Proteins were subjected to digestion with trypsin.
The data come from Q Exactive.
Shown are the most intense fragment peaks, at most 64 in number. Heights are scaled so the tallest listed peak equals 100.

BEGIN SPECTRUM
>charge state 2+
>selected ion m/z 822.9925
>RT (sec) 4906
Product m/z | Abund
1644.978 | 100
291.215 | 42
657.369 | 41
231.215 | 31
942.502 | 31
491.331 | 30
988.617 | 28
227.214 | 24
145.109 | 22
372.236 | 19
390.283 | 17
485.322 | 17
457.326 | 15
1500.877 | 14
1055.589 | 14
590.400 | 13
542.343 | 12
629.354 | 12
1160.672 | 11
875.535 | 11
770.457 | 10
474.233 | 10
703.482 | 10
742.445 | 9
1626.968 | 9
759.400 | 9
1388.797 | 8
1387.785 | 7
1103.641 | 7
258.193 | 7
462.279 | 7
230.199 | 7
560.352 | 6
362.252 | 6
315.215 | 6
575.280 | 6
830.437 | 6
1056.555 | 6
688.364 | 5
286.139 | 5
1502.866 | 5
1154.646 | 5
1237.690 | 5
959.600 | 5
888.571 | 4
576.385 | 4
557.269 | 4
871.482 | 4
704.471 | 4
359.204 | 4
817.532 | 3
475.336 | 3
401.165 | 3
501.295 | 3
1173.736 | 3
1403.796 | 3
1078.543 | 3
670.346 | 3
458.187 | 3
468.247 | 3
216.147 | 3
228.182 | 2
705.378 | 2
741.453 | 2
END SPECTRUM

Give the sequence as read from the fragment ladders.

The neutral mass is 1643.970 Da for the 2+ precursor at m/z 822.9925.

From a start of water plus a proton (19.018), the y ions read from the C-terminal end:
y1 291.215: +272.197 = K(+144.10)
y2 390.283: +99.068 = V
y3 491.331: +101.048 = T
y4 590.400: +99.069 = V
y5 703.482: +113.082 = L/I
y7 875.535: +172.053 = maybe D + G; order not shown
y8 988.617: +113.082 = L/I
y9 1103.641: +115.024 = tentatively D
y10 1160.672: +57.031 = G
y 1387.785: +227.113 = maybe L/I + N, or Q + V; order not shown
Spacing between the final y ion and MH+: 257.19 = L/I with the terminal +144.10

Stepping through the b ions from the N-terminus, beginning from a proton (1.007):
b1 258.193: +257.186 = L/I with the terminal +144.10
b2 315.215: +57.022 = G
b3 372.236: +57.021 = G
b4 485.322: +113.086 = L/I
b5 542.343: +57.021 = G
b6 657.369: +115.026 = tentatively D
b7 770.457: +113.088 = L/I
b9 942.502: +172.045 = maybe D + G; order not shown
b10 1055.589: +113.087 = L/I
b11 1154.646: +99.057 = V
From the final b ion to the whole peptide (MH+ minus water): 472.32 = a gap that this step does not resolve

From these steps alone: [+144.1021]-LGGLG<gap 115.026>L<gap 172.045>LVTVK[+144.1021]. Leu and Ile weigh the same, so both are written L.

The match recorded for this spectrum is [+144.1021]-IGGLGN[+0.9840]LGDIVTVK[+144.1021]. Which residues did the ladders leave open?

N[+0.9840] accounts for the 115.026 gap (calc. 115.027).
GD accounts for the 172.045 gap (calc. 172.048).
Total: 1643.970 Da calculated, 1643.970 Da from the precursor.

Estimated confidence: 99%
Fragment ions: 145.109 is tag ion | 230.199 is a1 | 258.193 is b1 | 286.139 is int LGN[+0.9840] | 291.215 is y1 | 315.215 is b2 | 372.236 is b3 | 390.283 is y2 | 401.165 is int N[+0.9840]LGD | 457.326 is a4 | 485.322 is b4 | 491.331 is y3 | 542.343 is b5 | 590.400 is y4 | 657.369 is b6 | 703.482 is y5 | 770.457 is b7 | 875.535 is y7 | 942.502 is b9 | 988.617 is y8 | 1055.589 is b10 | 1103.641 is y9 | 1154.646 is b11 | 1160.672 is y10 | 1237.690 is b12-H2O | 1387.785 is y13 | 1388.797 is y13 13C | 1644.978 is p